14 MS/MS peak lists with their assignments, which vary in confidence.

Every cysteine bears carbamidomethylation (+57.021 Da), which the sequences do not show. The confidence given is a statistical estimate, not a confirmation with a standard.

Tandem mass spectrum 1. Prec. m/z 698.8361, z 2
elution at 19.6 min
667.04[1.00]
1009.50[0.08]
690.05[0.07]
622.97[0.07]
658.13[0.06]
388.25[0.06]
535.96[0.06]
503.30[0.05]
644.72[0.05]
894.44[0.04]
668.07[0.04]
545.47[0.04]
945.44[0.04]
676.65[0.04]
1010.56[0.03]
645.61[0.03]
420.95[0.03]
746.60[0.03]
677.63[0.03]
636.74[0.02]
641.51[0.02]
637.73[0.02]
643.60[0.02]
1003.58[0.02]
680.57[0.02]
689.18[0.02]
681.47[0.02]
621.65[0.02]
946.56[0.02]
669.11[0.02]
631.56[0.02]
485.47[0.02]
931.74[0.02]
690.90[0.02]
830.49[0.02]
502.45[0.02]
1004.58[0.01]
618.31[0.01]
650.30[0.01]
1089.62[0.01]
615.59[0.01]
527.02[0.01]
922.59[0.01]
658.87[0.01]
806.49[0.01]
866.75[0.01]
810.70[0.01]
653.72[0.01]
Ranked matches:
1) TFM(ox)NLRDDVNR (confidence 90%)
Explained intensity: 11%
Cleavages seen: 2 of 10
Peak annotations: 388.25 (y3); 503.30 (y4); 894.44 (b7); 1009.50 (b8); 1010.56 (b8 isotope)

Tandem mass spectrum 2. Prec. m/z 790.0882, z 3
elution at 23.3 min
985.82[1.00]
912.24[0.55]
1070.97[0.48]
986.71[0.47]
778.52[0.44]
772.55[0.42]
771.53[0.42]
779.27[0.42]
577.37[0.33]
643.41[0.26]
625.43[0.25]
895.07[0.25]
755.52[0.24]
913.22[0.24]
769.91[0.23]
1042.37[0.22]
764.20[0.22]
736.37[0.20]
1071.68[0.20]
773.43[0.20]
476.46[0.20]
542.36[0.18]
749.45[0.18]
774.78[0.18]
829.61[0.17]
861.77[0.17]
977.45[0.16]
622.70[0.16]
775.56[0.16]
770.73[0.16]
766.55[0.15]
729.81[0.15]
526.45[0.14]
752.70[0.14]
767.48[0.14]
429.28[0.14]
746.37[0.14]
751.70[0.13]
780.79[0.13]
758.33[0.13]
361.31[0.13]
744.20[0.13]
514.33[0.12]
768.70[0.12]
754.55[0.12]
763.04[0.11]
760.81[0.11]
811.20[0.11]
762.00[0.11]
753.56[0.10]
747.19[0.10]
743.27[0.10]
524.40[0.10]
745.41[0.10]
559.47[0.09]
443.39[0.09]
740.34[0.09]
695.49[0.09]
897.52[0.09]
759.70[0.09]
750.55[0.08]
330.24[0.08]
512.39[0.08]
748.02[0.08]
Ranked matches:
1) NNGLFTTVYDKTGKPTKEVQK (confidence 90%)
Explained intensity: 23%
Cleavages seen: 7 of 20
Peak annotations: 622.70 (y11++ or b17+++); 811.20 (y14++); 829.61 (y7); 861.77 (y15++); 912.24 (y16++); 985.82 (y17++); 1042.37 (y18++); 1070.97 (y19++)

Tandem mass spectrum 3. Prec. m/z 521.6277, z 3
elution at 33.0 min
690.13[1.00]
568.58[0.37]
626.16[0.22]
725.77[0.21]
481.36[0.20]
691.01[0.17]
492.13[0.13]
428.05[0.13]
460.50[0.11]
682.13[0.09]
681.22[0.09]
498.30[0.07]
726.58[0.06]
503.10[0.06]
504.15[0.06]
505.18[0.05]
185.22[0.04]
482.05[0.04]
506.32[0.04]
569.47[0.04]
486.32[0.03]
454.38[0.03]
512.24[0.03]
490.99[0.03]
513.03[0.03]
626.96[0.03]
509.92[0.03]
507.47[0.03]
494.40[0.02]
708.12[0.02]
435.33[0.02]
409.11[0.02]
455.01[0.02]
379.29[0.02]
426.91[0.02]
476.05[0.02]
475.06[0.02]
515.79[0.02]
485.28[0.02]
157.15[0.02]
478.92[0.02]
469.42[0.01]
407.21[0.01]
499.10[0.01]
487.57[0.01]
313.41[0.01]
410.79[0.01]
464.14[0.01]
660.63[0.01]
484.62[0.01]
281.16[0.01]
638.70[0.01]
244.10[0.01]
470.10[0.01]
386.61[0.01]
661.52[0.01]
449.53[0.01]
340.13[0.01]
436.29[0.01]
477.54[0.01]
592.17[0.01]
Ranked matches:
1) LAQDPALKYQFLR (confidence 99%)
Explained intensity: 59%
Cleavages seen: 6 of 12
Peak annotations: 185.22 (b2); 428.05 (y6++); 435.33 (y3); 460.50 (y11+++); 492.13 (b9-H2O++); 568.58 (y9++); 626.16 (y10++); 681.22 (y11-H2O++); 690.13 (y11++); 725.77 (y12++)

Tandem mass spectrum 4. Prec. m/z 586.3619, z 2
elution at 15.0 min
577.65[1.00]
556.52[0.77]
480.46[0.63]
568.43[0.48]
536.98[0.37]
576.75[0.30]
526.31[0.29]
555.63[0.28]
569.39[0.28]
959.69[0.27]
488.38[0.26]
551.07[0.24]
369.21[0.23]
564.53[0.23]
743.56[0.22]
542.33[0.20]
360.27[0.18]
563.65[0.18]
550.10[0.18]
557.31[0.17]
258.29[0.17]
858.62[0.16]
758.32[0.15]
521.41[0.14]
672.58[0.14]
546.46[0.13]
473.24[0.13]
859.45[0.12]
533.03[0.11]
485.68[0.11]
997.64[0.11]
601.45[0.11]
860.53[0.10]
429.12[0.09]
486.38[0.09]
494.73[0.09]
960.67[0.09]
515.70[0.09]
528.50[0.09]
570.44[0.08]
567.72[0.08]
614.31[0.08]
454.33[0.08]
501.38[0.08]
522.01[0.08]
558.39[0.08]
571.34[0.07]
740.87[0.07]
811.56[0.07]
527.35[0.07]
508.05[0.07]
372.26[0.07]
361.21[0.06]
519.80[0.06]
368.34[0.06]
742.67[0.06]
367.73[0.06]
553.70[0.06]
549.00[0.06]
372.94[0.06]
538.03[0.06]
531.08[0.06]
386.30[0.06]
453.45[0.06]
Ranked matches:
1) VLTDAAIKGKR (confidence 99%)
Explained intensity: 35%
Cleavages seen: 9 of 10
Peak annotations: 360.27 (y3); 361.21 (y3 isotope); 372.26 (y7++); 480.46 (y9++); 488.38 (y4); 536.98 (y10++); 571.34 (b6); 577.65 (precursor-H2O++); 601.45 (y5); 672.58 (y6); 743.56 (y7); 858.62 (y8); 959.69 (y9); 960.67 (y9 isotope); 997.64 (b10)

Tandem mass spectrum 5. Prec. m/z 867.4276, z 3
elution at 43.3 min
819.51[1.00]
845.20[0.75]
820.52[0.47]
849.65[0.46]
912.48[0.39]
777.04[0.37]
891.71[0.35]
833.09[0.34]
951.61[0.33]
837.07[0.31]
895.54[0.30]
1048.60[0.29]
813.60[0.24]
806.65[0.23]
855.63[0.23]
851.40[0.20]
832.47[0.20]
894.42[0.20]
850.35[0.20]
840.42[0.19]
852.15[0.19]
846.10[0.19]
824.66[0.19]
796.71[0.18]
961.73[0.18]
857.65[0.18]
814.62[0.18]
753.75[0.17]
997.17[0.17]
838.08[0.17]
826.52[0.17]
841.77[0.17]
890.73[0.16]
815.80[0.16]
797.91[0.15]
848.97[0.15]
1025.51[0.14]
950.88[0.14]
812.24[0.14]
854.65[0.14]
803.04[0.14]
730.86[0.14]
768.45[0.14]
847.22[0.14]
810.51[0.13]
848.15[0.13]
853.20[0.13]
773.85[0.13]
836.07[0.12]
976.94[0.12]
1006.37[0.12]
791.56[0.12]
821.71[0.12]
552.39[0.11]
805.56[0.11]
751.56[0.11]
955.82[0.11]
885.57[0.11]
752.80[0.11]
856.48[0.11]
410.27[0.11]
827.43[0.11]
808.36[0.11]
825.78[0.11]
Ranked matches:
1) VNNDGSILVSEM(ox)NYSAAPGILTYR (confidence 90%)
Explained intensity: 27%
Cleavages seen: 5 of 23
Peak annotations: 552.39 (y4); 777.04 (b14++); 819.51 (y7); 845.20 (y15++); 891.71 (b17++); 894.42 (y16++ or b9-H2O); 912.48 (b9); 961.73 (y9); 1048.60 (y10)

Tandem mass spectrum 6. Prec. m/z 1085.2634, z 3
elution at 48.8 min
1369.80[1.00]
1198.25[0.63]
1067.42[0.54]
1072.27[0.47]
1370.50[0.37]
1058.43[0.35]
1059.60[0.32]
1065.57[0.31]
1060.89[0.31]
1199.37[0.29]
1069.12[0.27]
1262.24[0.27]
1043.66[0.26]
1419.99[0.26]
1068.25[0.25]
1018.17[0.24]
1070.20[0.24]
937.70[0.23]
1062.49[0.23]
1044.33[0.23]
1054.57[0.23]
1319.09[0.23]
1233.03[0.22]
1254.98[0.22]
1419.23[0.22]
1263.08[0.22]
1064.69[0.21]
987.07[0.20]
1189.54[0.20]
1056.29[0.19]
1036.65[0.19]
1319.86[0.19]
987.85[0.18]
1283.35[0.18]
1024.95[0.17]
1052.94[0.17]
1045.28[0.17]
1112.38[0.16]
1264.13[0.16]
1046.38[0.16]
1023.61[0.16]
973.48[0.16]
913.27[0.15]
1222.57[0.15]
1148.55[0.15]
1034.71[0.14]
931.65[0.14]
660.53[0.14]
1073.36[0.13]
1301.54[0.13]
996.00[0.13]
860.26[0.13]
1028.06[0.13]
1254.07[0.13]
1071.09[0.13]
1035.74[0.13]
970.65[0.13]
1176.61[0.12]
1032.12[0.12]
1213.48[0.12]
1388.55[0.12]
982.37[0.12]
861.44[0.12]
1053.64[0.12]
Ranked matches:
1) TTNTVTLQTAHIVSLGDIEEAKASIKPFIR (confidence 90%)
Explained intensity: 16%
Cleavages seen: 9 of 29
Peak annotations: 660.53 (y5); 931.65 (y8); 937.70 (y17++); 987.07 (y18++); 1043.66 (y19++); 1062.49 (b20++); 1112.38 (y20++); 1198.25 (y22++); 1262.24 (y23++)

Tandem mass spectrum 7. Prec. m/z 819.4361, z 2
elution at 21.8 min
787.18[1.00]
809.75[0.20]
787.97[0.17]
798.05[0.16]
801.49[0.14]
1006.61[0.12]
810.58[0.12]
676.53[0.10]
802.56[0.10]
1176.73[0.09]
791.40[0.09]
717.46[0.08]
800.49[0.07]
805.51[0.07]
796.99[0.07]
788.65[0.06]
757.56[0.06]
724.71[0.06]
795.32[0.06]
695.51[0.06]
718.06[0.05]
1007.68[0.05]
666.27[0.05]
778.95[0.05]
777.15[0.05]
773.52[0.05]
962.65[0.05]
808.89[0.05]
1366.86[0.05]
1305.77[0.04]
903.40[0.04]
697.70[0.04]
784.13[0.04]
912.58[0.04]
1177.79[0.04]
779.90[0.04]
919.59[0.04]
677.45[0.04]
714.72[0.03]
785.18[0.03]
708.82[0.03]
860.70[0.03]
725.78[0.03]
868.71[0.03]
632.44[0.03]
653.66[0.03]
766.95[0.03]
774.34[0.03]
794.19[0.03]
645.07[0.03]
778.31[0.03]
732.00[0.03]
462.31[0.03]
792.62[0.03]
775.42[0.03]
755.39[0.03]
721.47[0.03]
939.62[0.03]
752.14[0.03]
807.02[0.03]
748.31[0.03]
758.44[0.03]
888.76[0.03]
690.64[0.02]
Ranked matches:
1) GFKEGLSKDYIQPR (confidence 99%)
Explained intensity: 19%
Cleavages seen: 7 of 13
Peak annotations: 462.31 (b4); 632.44 (b6); 676.53 (y5); 677.45 (y5 isotope); 773.52 (y6-H2O); 774.34 (y6-H2O isotope); 791.40 (y6); 919.59 (y7); 962.65 (b9); 1006.61 (y8); 1007.68 (y8 isotope); 1176.73 (y10); 1177.79 (y10 isotope); 1305.77 (y11); 1366.86 (b12)

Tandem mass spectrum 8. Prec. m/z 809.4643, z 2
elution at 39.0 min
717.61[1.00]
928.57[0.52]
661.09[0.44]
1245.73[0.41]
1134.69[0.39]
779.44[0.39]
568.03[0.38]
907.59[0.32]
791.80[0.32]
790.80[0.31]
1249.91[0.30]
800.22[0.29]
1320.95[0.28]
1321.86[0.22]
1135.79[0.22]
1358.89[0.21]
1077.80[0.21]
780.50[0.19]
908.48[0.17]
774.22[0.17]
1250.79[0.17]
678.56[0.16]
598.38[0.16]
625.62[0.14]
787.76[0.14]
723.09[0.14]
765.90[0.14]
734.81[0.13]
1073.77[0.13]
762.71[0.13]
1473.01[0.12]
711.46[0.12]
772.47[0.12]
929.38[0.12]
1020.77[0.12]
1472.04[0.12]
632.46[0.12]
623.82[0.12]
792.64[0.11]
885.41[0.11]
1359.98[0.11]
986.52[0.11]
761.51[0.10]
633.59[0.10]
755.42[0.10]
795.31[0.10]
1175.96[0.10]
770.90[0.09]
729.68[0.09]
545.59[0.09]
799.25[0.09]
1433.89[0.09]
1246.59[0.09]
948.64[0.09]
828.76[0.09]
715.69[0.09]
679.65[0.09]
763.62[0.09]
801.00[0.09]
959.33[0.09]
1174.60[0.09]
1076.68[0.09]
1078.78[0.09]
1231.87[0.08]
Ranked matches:
1) AIIADGGIKFSGDIIK (confidence 99%)
Explained intensity: 62%
Cleavages seen: 14 of 15
Peak annotations: 545.59 (y5); 568.03 (y11++); 598.38 (b7); 625.62 (y12++); 632.46 (y6); 661.09 (y13++); 711.46 (b8); 717.61 (y14++); 761.51 (y7-H2O); 774.22 (y15++); 779.44 (y7); 780.50 (y7 isotope); 907.59 (y8); 908.48 (y8 isotope); 986.52 (b10); 1020.77 (y9); 1073.77 (b11); 1077.80 (y10); 1078.78 (y10 isotope); 1134.69 (y11); 1135.79 (y11 isotope); 1245.73 (b13); 1246.59 (b13 isotope); 1249.91 (y12); 1250.79 (y12 isotope); 1320.95 (y13); 1321.86 (y13 isotope); 1358.89 (b14); 1359.98 (b14 isotope); 1433.89 (y14); 1472.04 (b15); 1473.01 (b15 isotope)

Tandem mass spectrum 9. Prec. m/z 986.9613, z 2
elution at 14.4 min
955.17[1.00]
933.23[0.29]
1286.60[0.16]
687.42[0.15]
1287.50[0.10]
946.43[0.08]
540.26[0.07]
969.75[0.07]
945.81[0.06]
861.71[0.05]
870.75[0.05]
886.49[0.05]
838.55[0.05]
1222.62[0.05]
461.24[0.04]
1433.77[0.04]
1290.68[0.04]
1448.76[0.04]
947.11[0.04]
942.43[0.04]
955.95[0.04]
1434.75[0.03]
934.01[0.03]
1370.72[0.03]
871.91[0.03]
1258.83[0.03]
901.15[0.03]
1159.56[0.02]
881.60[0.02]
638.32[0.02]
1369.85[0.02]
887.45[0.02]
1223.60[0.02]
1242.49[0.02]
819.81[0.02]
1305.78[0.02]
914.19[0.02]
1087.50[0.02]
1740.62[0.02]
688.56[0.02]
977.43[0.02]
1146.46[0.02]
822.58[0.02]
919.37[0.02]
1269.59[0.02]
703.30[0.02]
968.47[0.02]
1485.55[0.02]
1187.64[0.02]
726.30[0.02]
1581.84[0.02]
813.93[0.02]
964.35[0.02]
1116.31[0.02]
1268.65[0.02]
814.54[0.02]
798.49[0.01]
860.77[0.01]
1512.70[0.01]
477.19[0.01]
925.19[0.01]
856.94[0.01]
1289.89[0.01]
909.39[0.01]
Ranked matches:
1) GGGRPDM(ox)AQGGGTQPENISK (confidence 90%)
Explained intensity: 18%
Cleavages seen: 3 of 19
Peak annotations: 461.24 (y4); 540.26 (b6); 687.42 (y6 or b7); 886.49 (b9); 887.45 (b9 isotope); 1087.50 (y11); 1286.60 (b14 or y13); 1433.77 (y14); 1434.75 (y14 isotope); 1512.70 (b16)

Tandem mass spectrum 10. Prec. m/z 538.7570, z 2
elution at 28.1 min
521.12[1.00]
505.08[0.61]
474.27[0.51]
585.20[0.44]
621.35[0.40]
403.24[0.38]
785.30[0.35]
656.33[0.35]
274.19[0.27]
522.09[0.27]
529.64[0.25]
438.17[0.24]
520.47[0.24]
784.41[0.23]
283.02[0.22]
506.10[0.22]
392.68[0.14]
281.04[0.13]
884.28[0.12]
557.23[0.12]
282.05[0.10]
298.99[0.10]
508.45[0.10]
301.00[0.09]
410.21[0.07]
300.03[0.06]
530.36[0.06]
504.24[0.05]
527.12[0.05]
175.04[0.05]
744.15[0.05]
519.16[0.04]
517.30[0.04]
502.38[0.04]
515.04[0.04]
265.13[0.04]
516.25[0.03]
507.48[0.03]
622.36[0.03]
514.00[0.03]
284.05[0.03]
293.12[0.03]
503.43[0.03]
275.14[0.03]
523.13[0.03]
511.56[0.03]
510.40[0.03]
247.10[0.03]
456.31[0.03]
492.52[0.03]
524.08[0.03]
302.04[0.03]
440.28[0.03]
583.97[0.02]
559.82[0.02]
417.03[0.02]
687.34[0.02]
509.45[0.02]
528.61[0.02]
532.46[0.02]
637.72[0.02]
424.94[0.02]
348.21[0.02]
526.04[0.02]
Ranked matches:
1) (ac)-SYFTDFVR (confidence 99%)
Explained intensity: 34%
Cleavages seen: 6 of 7
Peak annotations: 175.04 (y1); 265.13 (a2); 274.19 (y2); 293.12 (b2); 392.68 (y6++); 403.24 (y3-H2O); 440.28 (b3); 474.27 (y7++); 529.64 (precursor-H2O++); 656.33 (b5); 784.41 (y6); 785.30 (b6-H2O); 884.28 (b7-H2O)

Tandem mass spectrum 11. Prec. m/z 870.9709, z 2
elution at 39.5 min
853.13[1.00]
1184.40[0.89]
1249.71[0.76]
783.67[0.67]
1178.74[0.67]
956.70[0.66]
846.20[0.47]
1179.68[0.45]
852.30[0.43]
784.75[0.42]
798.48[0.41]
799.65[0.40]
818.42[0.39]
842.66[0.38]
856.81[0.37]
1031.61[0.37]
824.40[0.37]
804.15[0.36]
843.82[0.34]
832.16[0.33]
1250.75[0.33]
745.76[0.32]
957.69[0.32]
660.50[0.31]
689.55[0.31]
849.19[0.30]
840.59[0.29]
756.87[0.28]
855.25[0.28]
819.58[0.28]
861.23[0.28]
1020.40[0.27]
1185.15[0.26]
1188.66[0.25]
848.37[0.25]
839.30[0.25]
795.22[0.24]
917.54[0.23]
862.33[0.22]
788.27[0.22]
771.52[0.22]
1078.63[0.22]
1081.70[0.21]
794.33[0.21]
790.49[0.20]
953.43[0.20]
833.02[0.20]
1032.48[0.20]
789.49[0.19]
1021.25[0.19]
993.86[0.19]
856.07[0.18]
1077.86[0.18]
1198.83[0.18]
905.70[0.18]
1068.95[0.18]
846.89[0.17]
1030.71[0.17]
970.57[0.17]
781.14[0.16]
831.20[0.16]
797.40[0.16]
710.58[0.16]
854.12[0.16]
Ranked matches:
1) YSLKAFNEQPFAVVK (confidence 99%)
Explained intensity: 21%
Cleavages seen: 6 of 14
Peak annotations: 660.50 (y6); 689.55 (y12++); 710.58 (b6); 771.52 (y7-NH3); 917.54 (y8); 1031.61 (y9); 1032.48 (y9 isotope); 1081.70 (b9); 1178.74 (y10); 1179.68 (y10 isotope); 1249.71 (y11); 1250.75 (y11 isotope)

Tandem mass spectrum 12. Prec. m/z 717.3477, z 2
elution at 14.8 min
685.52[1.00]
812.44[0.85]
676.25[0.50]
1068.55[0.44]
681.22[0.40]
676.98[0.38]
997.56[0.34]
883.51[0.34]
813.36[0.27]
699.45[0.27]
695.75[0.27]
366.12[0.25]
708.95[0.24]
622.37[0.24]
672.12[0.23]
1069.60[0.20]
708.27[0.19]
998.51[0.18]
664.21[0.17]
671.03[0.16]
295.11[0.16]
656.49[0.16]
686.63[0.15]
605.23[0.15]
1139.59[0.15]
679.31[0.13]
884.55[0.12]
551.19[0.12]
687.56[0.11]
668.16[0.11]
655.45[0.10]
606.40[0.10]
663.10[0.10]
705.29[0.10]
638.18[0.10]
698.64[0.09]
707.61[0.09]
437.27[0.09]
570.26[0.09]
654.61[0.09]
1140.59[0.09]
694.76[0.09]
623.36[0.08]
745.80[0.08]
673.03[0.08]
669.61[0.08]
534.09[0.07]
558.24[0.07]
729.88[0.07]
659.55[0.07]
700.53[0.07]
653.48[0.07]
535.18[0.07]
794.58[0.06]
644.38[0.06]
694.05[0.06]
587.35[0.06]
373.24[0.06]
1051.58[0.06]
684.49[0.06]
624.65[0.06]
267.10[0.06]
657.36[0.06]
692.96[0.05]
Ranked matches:
1) M(ox)FAANAPQTTTHK (confidence 99%)
Explained intensity: 42%
Cleavages seen: 6 of 12
Peak annotations: 295.11 (b2); 366.12 (b3); 437.27 (b4); 534.09 (b5-NH3); 551.19 (b5); 570.26 (y5-NH3 or y11++); 587.35 (y5); 605.23 (b6-NH3); 622.37 (b6); 623.36 (b6 isotope); 708.27 (precursor-H2O++); 812.44 (y7); 813.36 (y7 isotope); 883.51 (y8); 884.55 (y8 isotope); 997.56 (y9); 998.51 (y9 isotope); 1051.58 (y10-NH3); 1068.55 (y10); 1069.60 (y10 isotope); 1139.59 (y11); 1140.59 (y11 isotope)

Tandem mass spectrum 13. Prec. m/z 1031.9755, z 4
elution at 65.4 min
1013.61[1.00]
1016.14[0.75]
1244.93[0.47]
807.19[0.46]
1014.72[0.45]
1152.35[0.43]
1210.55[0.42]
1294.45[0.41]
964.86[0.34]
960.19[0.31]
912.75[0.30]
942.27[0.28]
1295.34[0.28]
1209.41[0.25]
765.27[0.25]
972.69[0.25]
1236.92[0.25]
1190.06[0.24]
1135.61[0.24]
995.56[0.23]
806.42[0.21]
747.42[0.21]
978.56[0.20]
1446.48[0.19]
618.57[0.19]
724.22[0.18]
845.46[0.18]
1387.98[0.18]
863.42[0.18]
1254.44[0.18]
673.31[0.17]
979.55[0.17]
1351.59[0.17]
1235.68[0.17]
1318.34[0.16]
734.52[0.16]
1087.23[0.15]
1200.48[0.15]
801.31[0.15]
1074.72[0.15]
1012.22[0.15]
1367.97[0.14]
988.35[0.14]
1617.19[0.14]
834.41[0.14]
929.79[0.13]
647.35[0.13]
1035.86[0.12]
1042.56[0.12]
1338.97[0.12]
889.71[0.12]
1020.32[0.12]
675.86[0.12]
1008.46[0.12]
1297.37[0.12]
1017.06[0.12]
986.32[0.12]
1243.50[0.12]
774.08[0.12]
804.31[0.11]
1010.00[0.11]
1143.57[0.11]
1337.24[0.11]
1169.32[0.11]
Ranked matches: not identified

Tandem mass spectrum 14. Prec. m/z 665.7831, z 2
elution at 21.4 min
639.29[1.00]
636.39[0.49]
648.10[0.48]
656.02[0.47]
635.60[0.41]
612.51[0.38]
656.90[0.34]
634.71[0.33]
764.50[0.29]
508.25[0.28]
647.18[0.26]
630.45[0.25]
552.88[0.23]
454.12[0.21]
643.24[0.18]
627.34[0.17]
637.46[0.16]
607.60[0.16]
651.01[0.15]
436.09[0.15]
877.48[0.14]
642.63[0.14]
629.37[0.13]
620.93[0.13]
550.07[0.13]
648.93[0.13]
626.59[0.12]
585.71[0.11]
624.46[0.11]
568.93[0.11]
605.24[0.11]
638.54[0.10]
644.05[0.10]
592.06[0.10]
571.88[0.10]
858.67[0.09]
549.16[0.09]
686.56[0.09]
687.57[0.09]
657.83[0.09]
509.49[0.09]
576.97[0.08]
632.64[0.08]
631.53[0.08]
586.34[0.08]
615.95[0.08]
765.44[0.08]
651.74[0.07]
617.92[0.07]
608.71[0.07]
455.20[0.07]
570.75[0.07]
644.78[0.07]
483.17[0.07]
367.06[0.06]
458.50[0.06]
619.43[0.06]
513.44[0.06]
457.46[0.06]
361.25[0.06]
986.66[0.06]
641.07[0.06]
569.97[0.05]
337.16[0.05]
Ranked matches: none found

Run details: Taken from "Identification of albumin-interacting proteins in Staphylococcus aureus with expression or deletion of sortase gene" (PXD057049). Material from Staphylococcus aureus was analysed. The sample was digested using trypsin. Instrument = LTQ Orbitrap Elite; fragmentation = CID. Fragment m/z values are accurate only to about 0.5.